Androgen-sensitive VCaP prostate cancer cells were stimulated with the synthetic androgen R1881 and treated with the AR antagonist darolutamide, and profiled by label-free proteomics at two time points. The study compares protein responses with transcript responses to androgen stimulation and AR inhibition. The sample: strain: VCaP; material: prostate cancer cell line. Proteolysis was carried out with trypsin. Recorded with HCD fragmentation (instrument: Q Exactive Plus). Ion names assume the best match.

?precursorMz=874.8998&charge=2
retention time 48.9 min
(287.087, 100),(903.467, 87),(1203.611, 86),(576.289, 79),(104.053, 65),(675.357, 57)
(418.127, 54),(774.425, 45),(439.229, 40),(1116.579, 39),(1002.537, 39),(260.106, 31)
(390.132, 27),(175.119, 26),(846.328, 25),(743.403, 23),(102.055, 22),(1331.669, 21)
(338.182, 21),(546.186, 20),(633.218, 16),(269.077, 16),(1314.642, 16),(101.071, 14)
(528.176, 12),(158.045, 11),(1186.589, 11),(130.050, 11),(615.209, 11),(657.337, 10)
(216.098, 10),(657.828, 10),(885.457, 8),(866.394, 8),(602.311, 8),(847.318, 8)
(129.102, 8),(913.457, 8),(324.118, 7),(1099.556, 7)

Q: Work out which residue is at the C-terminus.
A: R (arginine).

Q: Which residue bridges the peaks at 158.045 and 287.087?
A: Observed 129.042, residue mass 129.043, matched to glutamate (E).

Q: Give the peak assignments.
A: 175.12 -> y1 | 338.18 -> y2 | 439.23 -> y3 | 576.29 -> y4 | 675.36 -> y5 | 774.43 -> y6 | 903.47 -> y7 | 1002.54 -> y8 | 1116.58 -> y9 | 1203.61 -> y10 | 602.31 -> y10++ | 1331.67 -> y11 | 158.05 -> b1 | 287.09 -> b2 | 418.13 -> b3 | 546.19 -> b4 | 633.22 -> b5 | 846.33 -> b7 | 885.46 -> y7-H2O | 1099.56 -> y9-NH3 | 1186.59 -> y10-NH3 | 1314.64 -> y11-NH3 | 657.83 -> y11-NH3++ | 269.08 -> b2-H2O | 528.18 -> b4-H2O | 615.21 -> b5-H2O | 130.05 -> a1 | 390.13 -> a3 | 216.10 -> QS internal | 260.11 -> MQ internal | 101.07 -> Imm-Q | 102.06 -> Imm-E | 104.05 -> Imm-M

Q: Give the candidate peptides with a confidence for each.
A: [Formyl]-EEMQSNVEVVHTYR
Probability correct: 90%

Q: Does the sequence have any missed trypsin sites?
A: No, none.

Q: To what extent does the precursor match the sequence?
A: The m/z calculates to 874.8991, so the error is +0.9 ppm.